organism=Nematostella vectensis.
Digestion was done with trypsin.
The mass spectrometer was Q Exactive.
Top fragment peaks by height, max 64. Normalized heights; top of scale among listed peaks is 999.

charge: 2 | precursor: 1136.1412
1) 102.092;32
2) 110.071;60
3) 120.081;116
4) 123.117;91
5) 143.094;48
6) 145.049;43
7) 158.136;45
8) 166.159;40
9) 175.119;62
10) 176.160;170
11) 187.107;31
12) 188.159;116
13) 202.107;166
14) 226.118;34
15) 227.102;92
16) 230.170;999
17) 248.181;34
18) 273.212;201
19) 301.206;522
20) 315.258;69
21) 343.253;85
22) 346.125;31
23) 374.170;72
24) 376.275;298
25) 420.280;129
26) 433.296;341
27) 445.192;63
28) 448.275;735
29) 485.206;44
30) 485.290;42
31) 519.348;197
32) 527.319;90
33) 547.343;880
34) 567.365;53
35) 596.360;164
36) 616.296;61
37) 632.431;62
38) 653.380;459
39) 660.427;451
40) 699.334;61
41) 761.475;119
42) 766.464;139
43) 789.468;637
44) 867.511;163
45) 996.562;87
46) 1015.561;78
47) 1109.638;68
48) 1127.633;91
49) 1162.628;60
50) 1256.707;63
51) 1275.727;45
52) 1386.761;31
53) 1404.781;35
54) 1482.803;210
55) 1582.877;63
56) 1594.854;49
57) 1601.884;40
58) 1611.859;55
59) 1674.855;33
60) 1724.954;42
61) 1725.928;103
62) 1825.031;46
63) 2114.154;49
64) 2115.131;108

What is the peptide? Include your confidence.
(+229.16)-AFVIEPEFLETIGYGK(+229.16)
Estimated probability: 99%

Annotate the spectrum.
y(1) = 376.275, y(2) = 433.296, y(3) = 596.360, y(4) = 653.380, y(5) = 766.464, y(6) = 867.511, y(7) = 996.562, y(8) = 1109.638, y(9) = 1256.707, y(11) = 1482.803, b(1) = 301.206, b(2) = 448.275, b(3) = 547.343, b(4) = 660.427, b(5) = 789.468, b(7) = 1015.561, b(8) = 1162.628, b(9) = 1275.727, a(1) = 273.212, a(2) = 420.280, a(3) = 519.348, a(4) = 632.431, a(5) = 761.475, EP internal = 227.102, PEF internal = 374.170, PEFLE internal = 616.296, immonium F = 120.081, whole tag = 230.170